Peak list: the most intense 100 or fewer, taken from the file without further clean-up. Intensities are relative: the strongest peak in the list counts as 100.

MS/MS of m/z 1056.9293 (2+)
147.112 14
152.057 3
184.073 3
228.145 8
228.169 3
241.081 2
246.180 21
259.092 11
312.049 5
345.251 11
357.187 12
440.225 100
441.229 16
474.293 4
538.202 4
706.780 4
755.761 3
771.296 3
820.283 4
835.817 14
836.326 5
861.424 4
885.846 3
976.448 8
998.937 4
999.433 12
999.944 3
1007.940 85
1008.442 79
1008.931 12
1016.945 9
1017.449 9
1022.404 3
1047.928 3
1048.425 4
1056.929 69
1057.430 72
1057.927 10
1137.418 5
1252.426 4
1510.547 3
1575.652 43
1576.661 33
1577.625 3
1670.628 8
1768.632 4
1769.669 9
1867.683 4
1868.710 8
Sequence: RAET[+79.9663]PEEEDDEEEEVVK
ID confidence: 99%
PTMs: phosphorylation on T4; Mass error: +1.0 ppm; Bonds covered: 10 of 16; Protein match: Chromo domain-containing protein (cec-5, Q19973); Position in protein: 245-261; Organism: Caenorhabditis elegans; Observed mass: 2111.844 Da; Residues whose order the peaks leave open: R1-A2, P5-D9
What each peak is:
ion	m/z
y1	147.112
b2	228.145
y2-H2O	228.169
int EE-H2O	241.081
y2	246.180
int EE	259.092
y3	345.251
b3	357.187
b4-H3PO4	440.225
b4-H3PO4 isotope	441.229
y4	474.293
b4	538.202
b12-H3PO4++	706.780
b12++	755.761
b13-H3PO4++	771.296
b13++	820.283
b14-H3PO4++	835.817
y7	861.424
y8	976.448
precursor-H3PO4++	1007.940
precursor-H3PO4++ isotope	1008.442
precursor-H2O++	1047.928
precursor-H2O++ isotope	1048.425
precursor++	1056.929
precursor++ isotope	1057.430
precursor++ 2nd isotope	1057.927
b9	1137.418
b10	1252.426
b12	1510.547
y13	1575.652
y13 isotope	1576.661
b14-H3PO4	1670.628
b14	1768.632
b15-H3PO4	1769.669
b15	1867.683
y15-NH3	1868.710

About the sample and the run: organism=Caenorhabditis elegans. Experimental condition: material: whole animals, neuronal proteins labelled by TurboID; genotype: pkc-1(nj3) loss of function; pan-neuronal TurboID; time: young adult; extract: streptavidin-enriched proteins, phosphopeptides. Cleaved with trypsin. Fragment spectra were generated by HCD and measured on Q Exactive HF.